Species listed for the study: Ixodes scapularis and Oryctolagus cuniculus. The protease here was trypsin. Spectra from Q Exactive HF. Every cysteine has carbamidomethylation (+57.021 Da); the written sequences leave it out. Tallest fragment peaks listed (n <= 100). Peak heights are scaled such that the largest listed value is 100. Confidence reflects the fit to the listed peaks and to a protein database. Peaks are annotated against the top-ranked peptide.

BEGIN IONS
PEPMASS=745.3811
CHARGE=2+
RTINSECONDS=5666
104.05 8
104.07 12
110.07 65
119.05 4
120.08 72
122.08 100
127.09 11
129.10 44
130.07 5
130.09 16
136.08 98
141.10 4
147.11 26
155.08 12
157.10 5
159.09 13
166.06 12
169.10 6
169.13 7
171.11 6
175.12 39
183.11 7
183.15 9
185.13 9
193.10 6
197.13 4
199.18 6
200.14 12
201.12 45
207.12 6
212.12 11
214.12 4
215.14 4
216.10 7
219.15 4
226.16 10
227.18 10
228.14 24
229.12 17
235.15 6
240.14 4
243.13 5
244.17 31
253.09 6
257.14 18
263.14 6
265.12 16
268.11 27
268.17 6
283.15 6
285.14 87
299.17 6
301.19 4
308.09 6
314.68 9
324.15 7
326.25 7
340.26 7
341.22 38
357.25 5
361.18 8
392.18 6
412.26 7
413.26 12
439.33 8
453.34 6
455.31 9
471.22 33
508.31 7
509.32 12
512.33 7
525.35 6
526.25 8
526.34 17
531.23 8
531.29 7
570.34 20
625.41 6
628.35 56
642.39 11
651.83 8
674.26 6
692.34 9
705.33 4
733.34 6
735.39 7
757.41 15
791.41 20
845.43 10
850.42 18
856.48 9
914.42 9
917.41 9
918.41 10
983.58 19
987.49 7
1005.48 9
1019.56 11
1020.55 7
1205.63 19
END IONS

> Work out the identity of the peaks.
mz,ion
147.11,y1 +K
244.17,y2 +P
357.25,y3 +L
642.39,y6 +GVE
757.41,y7 +N(+0.98)
856.48,y8 +V
1019.56,y9 +Y
1205.63,y10 +W
285.14,b2 +FH
471.22,b3 +W
733.34,b5 +YV
129.10,y1-H2O
130.09,y1-NH3
226.16,y2-H2O
257.14,a2
110.07,Imm-H
120.08,Imm-F
136.08,Imm-Y
159.09,Imm-W

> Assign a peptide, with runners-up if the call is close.
1. FHWYVN(+0.98)GVELPK [99%]

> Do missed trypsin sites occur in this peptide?
It has none.

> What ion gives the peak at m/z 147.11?
The peak at m/z 147.11 belongs to y1, i.e. the last residue (K), charge 1+.